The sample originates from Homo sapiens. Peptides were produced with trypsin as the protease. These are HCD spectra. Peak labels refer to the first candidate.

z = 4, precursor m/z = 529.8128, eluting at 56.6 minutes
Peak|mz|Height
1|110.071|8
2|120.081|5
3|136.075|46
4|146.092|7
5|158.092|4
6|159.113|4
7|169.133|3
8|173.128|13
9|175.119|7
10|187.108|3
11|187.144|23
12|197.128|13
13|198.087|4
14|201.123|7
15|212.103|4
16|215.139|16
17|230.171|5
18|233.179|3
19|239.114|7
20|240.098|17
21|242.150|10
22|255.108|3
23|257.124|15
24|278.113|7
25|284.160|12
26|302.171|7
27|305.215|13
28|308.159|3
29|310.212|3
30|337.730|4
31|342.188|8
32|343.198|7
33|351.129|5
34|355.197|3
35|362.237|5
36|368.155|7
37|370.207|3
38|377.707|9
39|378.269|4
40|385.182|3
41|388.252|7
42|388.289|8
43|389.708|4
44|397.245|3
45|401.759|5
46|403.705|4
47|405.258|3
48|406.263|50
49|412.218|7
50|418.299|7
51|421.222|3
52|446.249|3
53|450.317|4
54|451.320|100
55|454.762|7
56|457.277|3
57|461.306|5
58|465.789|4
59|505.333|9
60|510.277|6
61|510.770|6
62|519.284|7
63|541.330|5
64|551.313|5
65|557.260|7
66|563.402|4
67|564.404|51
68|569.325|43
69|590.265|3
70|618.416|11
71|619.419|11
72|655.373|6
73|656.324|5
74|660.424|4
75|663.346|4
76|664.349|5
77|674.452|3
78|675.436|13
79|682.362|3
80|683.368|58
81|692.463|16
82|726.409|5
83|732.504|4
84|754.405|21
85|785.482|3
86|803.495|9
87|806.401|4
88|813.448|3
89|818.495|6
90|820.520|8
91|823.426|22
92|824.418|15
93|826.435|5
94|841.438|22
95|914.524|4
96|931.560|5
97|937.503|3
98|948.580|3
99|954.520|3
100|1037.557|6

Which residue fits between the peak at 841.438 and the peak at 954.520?
The gap is 113.082, which matches leucine or isoleucine (L/I), residue mass 113.084.

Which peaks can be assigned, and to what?
ion	m/z
y1 +K(+304.21)	451.320
y2 +L	564.404
y3 +Q	692.463
y4 +Q	820.520
y5 +Q	948.580
b1 +(+304.21)-T	406.263
b2 +Y	569.325
b3 +N	683.368
b4 +A	754.405
b5 +S	841.438
b6 +I	954.520
y3-H2O	674.452
y3-NH3	675.436
y4-NH3	803.495
y5-NH3	931.560
b2-H2O	551.313
b5-H2O	823.426
b5-NH3	824.418
b6-NH3	937.503
b7-H2O	1037.557
a1	378.269
a2	541.330
a3	655.373
a4	726.409
a5	813.448
internal-SI-CO	173.128
internal-IT-CO	187.144
internal-IT-H2O	197.128
internal-SI	201.123
internal-IT	215.139
internal-LQ	242.150
internal-QQ	257.124
internal-YN	278.113
internal-SIT-H2O	284.160
internal-SIT	302.171
internal-TLQ	343.198
internal-LQQ	370.207
internal-QQQ	385.182
imm. Y	136.075
cleaved tag	305.215

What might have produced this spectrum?
(+304.21)-TYNASITLQQQLK(+304.21)
Estimated confidence: very high, 99%
Could also be: none in contention

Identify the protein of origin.
DNA topoisomerase 1 (TOP1, P11387), residues 591 to 603.

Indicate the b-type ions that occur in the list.
b1, b2, b3, b4, b5 and b6.

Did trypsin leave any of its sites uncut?
None present.

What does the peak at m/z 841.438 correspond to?
At m/z 841.438: b5, corresponding to the first 5 residues (TYNAS), charge 1+.